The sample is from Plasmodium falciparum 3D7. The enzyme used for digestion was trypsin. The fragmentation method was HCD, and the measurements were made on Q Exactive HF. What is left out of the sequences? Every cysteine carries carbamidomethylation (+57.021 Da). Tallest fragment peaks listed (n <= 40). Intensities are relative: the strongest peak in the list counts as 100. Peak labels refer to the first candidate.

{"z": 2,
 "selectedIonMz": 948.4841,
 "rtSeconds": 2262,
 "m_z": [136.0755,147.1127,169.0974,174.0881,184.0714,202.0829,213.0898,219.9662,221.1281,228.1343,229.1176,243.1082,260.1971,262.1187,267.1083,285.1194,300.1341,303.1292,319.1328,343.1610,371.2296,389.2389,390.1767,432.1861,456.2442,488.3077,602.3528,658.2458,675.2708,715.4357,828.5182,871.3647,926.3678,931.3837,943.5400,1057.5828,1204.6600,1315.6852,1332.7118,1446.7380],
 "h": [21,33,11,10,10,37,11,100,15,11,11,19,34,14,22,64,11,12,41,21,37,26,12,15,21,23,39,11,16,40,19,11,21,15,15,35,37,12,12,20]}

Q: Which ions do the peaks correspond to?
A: y1 147.1127 | a2 174.0881 | b2-H2O 184.0714 | b2 202.0829 | LN internal 228.1343 | DI internal 229.1176 | NQ internal 243.1082 | y2 260.1971 | FN internal 262.1187 | b3-H2O 285.1194 | b3 303.1292 | NDI internal 343.1610 | y3-H2O 371.2296 | y3 389.2389 | FNQ internal 390.1767 | b4-H2O 432.1861 | NDIL internal 456.2442 | y4 488.3077 | y5 602.3528 | b6-NH3 675.2708 | y6 715.4357 | y7 828.5182 | y8 943.5400 | y9 1057.5828 | y10 1204.6600 | y11-NH3 1315.6852 | y11 1332.7118 | y12 1446.7380

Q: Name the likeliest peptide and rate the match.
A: NSTFNQFNDILNVELK (99%)

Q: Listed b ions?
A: b2 and b3.

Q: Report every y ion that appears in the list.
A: y1, y2, y3, y4, y5, y6, y7, y8, y9, y10, y11 and y12.